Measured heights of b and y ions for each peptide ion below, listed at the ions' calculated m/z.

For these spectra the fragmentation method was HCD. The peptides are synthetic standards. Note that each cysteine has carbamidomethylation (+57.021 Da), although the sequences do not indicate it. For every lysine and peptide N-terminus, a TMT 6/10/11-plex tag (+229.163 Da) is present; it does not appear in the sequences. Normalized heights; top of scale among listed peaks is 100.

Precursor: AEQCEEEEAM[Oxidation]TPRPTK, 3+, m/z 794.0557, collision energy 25
301.21 24 b1
376.28 11 y1
414.27 33 y5^2+
430.25 39 b2
464.79 19 y6^2+
558.31 27 b3
573.83 100 y8^2+
638.35 42 y9^2+
702.87 32 y10^2+
767.39 50 y11^2+
831.91 14 y12^2+
847.38 25 b5
903.90 17 b13^2+
911.93 13 y13^2+
975.96 36 y14^2+
1040.48 11 y15^2+
1105.47 33 b7
1234.51 61 b8

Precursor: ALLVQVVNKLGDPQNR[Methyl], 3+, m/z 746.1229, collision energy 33
189.13 9 y1
301.21 7 b1
414.29 7 b2
527.38 9 b3
528.29 100 y4
585.84 2 y8^2+
626.44 6 b4
642.86 3 y9^2+
692.40 3 y10^2+
700.34 4 y6
712.47 10 b9^2+
741.93 2 y11^2+
754.50 5 b5
769.02 7 b10^2+
805.96 3 y12^2+
813.42 2 y7
853.57 3 b6
855.04 87 b12^2+
912.04 2 y14^2+
952.64 1 b7
967.60 1 b14^2+
968.58 3 y15^2+
1024.62 2 b15^2+

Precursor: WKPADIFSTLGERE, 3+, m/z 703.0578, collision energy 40
148.06 2 y1
304.16 12 y2
387.26 20 b2^2+
416.25 17 b1
433.20 1 y3
471.30 5 b4^2+
490.23 6 y4
528.82 100 b5^2+
585.36 17 b6^2+
603.31 6 y5
658.89 12 b7^2+
702.41 10 b8^2+
704.36 6 y6
752.93 4 b9^2+
773.51 4 b2
791.39 13 y7
837.98 2 b11^2+
846.46 8 y13^2+
902.51 6 b12^2+
938.46 12 y8
1051.54 24 y9
1056.62 4 b5
1166.57 4 y10
1237.61 2 y11
1334.66 20 y12

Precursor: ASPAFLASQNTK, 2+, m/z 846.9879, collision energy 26
301.21 50 b1
376.28 27 y1
388.24 100 b2
477.32 18 y2
556.33 20 b4
569.33 2 y8^2+
591.37 25 y3
653.37 19 y10^2+
696.89 13 y11^2+
703.40 36 b5
719.42 16 y4
806.46 50 y5
816.48 44 b6
877.49 57 y6
887.52 36 b7
974.55 12 b8
990.58 32 y7
1102.61 12 b9
1137.65 22 y8
1208.68 8 y9
1216.65 10 b10
1305.74 81 y10
1317.70 10 b11
1392.77 37 y11

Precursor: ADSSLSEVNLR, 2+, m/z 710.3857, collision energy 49
175.12 100 y1
288.20 19 y2
301.21 29 b1
402.25 9 y3
416.23 68 b2
501.31 18 y4
503.27 29 b3
560.29 4 y10^2+
590.30 58 b4
630.36 2 y5
703.38 21 b5
717.39 3 y6
790.41 18 b6
830.47 1 y7
917.51 1 y8
919.46 10 b7
1004.54 7 y9

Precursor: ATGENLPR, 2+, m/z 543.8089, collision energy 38
175.12 19 y1
272.17 28 y2
301.21 22 b1
385.26 8 y3
402.26 12 b2
459.28 8 b3
499.30 29 y4
588.32 48 b4
628.34 4 y5
685.36 13 y6
702.36 100 b5
786.41 24 y7
815.45 43 b6

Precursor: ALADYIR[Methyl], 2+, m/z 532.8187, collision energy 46
189.13 100 y1
301.21 45 b1
302.22 11 y2
326.18 1 y5^2+
414.29 25 b2
465.28 37 y3
485.33 17 b3
580.31 3 y4
600.36 91 b4
651.35 3 y5
763.42 6 b5
764.43 6 y6

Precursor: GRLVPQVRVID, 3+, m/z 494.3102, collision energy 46
134.04 7 y1
222.15 80 b2^2+
247.13 7 y2
278.69 13 b3^2+
287.19 14 b1
328.23 42 b4^2+
376.75 22 b5^2+
440.78 99 b6^2+
443.29 9 b2
490.32 36 b7^2+
502.30 12 y4
556.38 7 b3
601.37 23 y5
655.45 12 b4
729.43 28 y6
826.48 100 y7
880.56 20 b6
925.55 10 y8
979.62 7 b7
1038.63 7 y9

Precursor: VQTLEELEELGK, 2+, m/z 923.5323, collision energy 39
329.24 100 b1
376.28 41 y1
433.30 89 y2
457.30 75 b2
546.38 53 y3
558.34 52 b3
671.43 32 b4
675.42 35 y4
759.42 1 y11^2+
800.47 42 b5
804.47 28 y5
917.55 24 y6
929.51 50 b6
1042.60 23 b7
1046.59 17 y7
1171.64 23 b8
1175.64 17 y8
1288.72 10 y9
1300.68 24 b9
1389.77 11 y10
1413.77 8 b10
1470.79 3 b11
1517.83 7 y11

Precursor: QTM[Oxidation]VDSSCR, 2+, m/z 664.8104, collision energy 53
175.12 66 y1
335.15 21 y2
358.23 60 b1
422.18 19 y3
459.28 39 b2
509.21 100 y4
606.31 4 b3
624.24 7 y5
723.31 5 y6